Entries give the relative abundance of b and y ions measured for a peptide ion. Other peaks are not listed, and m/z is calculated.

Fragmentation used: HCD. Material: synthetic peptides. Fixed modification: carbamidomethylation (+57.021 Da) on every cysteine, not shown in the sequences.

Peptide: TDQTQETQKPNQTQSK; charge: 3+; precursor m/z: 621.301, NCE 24
759.381 : 100 = y13^2+
823.411 : 73 = y14^2+
708.857 : 51 = y12^2+
644.828 : 49 = y11^2+
217.082 : 33 = b2
580.307 : 33 = y10^2+
345.140 : 16 = b3
802.405 : 16 = y7
880.924 : 15 = y15^2+
465.754 : 13 = y8^2+
446.188 : 10 = b4
401.706 : 8 = y7^2+
529.783 : 6 = y9^2+
574.247 : 5 = b5
703.289 : 5 = b6
234.145 : 3 = y2
932.396 : 3 = b8

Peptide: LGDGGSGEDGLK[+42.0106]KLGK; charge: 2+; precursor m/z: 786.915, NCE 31
644.349 : 100 = y13^2+
730.373 : 87 = y15^2+
785.524 : 77 = y7
204.134 : 74 = y2
1086.615 : 68 = y10
445.313 : 64 = y4
317.218 : 61 = y3
900.551 : 59 = y8
701.862 : 50 = y14^2+
1173.647 : 46 = y11
615.419 : 39 = y5
788.306 : 31 = b9
1029.594 : 24 = y9
1230.669 : 24 = y12
1287.690 : 22 = y13
1256.612 : 21 = b13
615.838 : 20 = y12^2+
1369.696 : 20 = b14
147.113 : 18 = y1
286.140 : 16 = b3
1128.517 : 16 = b12
587.327 : 15 = y11^2+
673.279 : 14 = b8
171.113 : 13 = b2
958.411 : 9 = b11
343.161 : 5 = b4
845.327 : 5 = b10
1402.717 : 5 = y14
1459.739 : 5 = y15
487.215 : 4 = b6
543.811 : 4 = y10^2+
713.862 : 4 = b15^2+
728.503 : 4 = y6
400.183 : 3 = b5

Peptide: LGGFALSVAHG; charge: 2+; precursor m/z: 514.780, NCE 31
654.357 : 100 = y7
470.236 : 80 = y5
915.468 : 80 = y10
583.320 : 75 = y6
213.098 : 68 = y2
171.113 : 58 = b2
228.134 : 56 = b3
284.135 : 42 = y3
858.447 : 36 = y9
383.204 : 19 = y4
446.240 : 19 = b5
401.216 : 16 = y8^2+
801.425 : 14 = y8
375.203 : 8 = b4
559.324 : 3 = b6
458.238 : 2 = y10^2+
646.356 : 2 = b7
429.727 : 1 = y9^2+

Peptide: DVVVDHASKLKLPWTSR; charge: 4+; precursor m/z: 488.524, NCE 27
579.665 : 100 = y15^3+
546.642 : 32 = y14^3+
215.103 : 17 = b2
646.331 : 17 = y5
513.619 : 11 = y13^3+
323.669 : 10 = y5^2+
596.838 : 6 = b11^2+
769.926 : 6 = y13^2+
475.277 : 5 = y12^3+
528.266 : 5 = b5
314.171 : 4 = b3
759.415 : 3 = y6
380.211 : 2 = y6^2+
549.278 : 2 = y4
608.364 : 2 = y10^2+
643.883 : 2 = y11^2+
653.380 : 2 = b12^2+
712.412 : 2 = y12^2+
175.119 : 1 = y1
363.199 : 1 = y3
819.460 : 1 = y14^2+

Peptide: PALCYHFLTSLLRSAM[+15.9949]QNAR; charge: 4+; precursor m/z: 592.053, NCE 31
682.359 : 100 = y12^2+
756.717 : 89 = y19^3+
738.901 : 86 = y13^2+
733.038 : 84 = y18^3+
812.435 : 78 = y14^2+
371.671 : 75 = b6^2+
169.097 : 56 = b2
445.205 : 46 = b7^2+
695.344 : 40 = y17^3+
742.334 : 40 = b6
631.835 : 33 = y11^2+
880.965 : 25 = y15^2+
175.119 : 23 = y1
588.319 : 22 = y10^2+
962.497 : 21 = y16^2+
587.646 : 18 = y15^3+
501.747 : 13 = b8^2+
642.000 : 12 = y16^3+
282.181 : 11 = b3
605.275 : 11 = b5
531.777 : 10 = y9^2+
1042.512 : 9 = y17^2+
889.403 : 7 = b7
442.212 : 5 = b4
488.258 : 5 = y4
793.362 : 4 = y7
552.271 : 3 = b9^2+
652.329 : 3 = b11^2+
246.156 : 2 = y2

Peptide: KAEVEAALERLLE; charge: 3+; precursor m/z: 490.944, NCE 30
659.372 : 100 = y5
772.456 : 72 = y6
628.330 : 68 = b6
699.367 : 60 = b7
148.060 : 59 = y1
549.301 : 55 = b10^2+
557.293 : 36 = b5
605.843 : 36 = b11^2+
662.385 : 28 = b12^2+
843.493 : 25 = y7
530.330 : 23 = y4
428.250 : 15 = b4
261.145 : 13 = y2
329.182 : 9 = b3
279.150 : 8 = b5^2+
914.531 : 5 = y8
386.732 : 4 = y6^2+

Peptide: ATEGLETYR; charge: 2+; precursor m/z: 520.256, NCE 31
738.378 : 100 = y6
867.421 : 74 = y7
568.273 : 54 = y4
439.230 : 36 = y3
173.092 : 34 = b2
681.357 : 19 = y5
338.182 : 12 = y2
175.119 : 11 = y1
359.156 : 4 = b4
968.468 : 4 = y8
341.182 : 2 = y5^2+
484.738 : 2 = y8^2+
472.240 : 1 = b5

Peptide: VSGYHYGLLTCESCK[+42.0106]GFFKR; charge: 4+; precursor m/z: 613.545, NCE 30
784.702 : 100 = y19^3+
731.334 : 63 = y11^2+
680.810 : 55 = y10^2+
877.420 : 34 = b8
654.372 : 30 = y5
536.274 : 29 = y8^2+
682.329 : 29 = y16^3+
872.929 : 29 = y14^2+
954.461 : 28 = y15^2+
600.795 : 26 = y9^2+
755.691 : 25 = y18^3+
1071.540 : 19 = y8
175.119 : 18 = y1
187.108 : 16 = b2
787.876 : 14 = y12^2+
984.508 : 14 = y7
990.504 : 14 = b9
824.478 : 13 = y6
450.282 : 11 = y3
764.336 : 10 = b7
487.892 : 9 = y11^3+
492.758 : 9 = y7^2+
1022.990 : 9 = y16^2+
1200.583 : 9 = y9
597.351 : 8 = y4
303.214 : 4 = y2
454.209 : 4 = y10^3+
544.251 : 4 = b5
736.684 : 4 = y17^3+
412.742 : 3 = y6^2+
546.280 : 3 = b10^2+
707.315 : 3 = b6
626.295 : 2 = b11^2+
844.418 : 2 = y13^2+

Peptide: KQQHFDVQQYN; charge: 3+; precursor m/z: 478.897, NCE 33
133.061 : 100 = y1
506.254 : 57 = b8^2+
442.225 : 41 = b7^2+
392.690 : 38 = b6^2+
570.283 : 21 = b9^2+
296.124 : 14 = y2
883.442 : 13 = b7
522.278 : 9 = b4
784.374 : 9 = b6
1011.501 : 9 = b8
669.347 : 4 = b5
385.219 : 3 = b3
257.161 : 2 = b2
1139.559 : 2 = b9
335.177 : 1 = b5^2+
651.815 : 1 = b10^2+

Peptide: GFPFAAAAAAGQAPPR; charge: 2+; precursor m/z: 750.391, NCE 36
909.490 : 100 = y10
980.527 : 96 = y11
838.453 : 94 = y9
1051.564 : 73 = y12
767.416 : 72 = y8
369.224 : 52 = y3
696.379 : 47 = y7
625.342 : 39 = y6
1198.633 : 26 = y13
440.262 : 15 = y4
175.119 : 14 = y1
302.150 : 11 = b3
1295.686 : 10 = y14
568.320 : 7 = y5
272.172 : 6 = y2
591.293 : 6 = b6
520.255 : 5 = b5
205.097 : 4 = b2
449.218 : 4 = b4
662.330 : 4 = b7
648.346 : 2 = y14^2+
733.367 : 2 = b8

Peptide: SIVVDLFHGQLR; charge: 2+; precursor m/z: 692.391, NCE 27
592.333 : 100 = y10^2+
300.192 : 71 = b3
201.123 : 69 = b2
985.521 : 65 = y8
610.342 : 61 = y5
757.410 : 58 = y6
542.799 : 53 = y9^2+
1084.590 : 51 = y9
473.283 : 46 = y4
870.494 : 29 = y7
1183.658 : 26 = y10
493.264 : 22 = y8^2+
514.287 : 18 = b5
399.260 : 11 = b4
911.499 : 11 = b8
175.119 : 10 = y1
435.751 : 9 = y7^2+
627.371 : 8 = b6
288.203 : 5 = y2
416.262 : 5 = y3
648.875 : 5 = y11^2+
1209.663 : 4 = b11
379.209 : 3 = y6^2+
774.440 : 3 = b7
968.520 : 3 = b9
1096.579 : 3 = b10

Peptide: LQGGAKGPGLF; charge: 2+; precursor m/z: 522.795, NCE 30
803.441 : 100 = y9
166.086 : 42 = y1
242.150 : 40 = b2
466.253 : 8 = y10^2+
490.266 : 8 = y5
746.420 : 8 = y8
879.505 : 8 = b10
299.171 : 6 = b3
618.361 : 6 = y6
766.421 : 5 = b9
433.245 : 4 = y4
931.500 : 4 = y10
279.170 : 3 = y2

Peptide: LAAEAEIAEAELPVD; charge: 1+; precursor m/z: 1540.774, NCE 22
1098.531 : 100 = b11
1211.615 : 83 = b12
969.489 : 33 = b10
898.452 : 28 = b9
698.372 : 17 = b7
769.409 : 16 = b8
585.288 : 7 = b6
330.166 : 3 = y3
843.409 : 3 = y8
956.494 : 3 = y9
772.372 : 2 = y7
1308.668 : 2 = b13
1407.737 : 2 = b14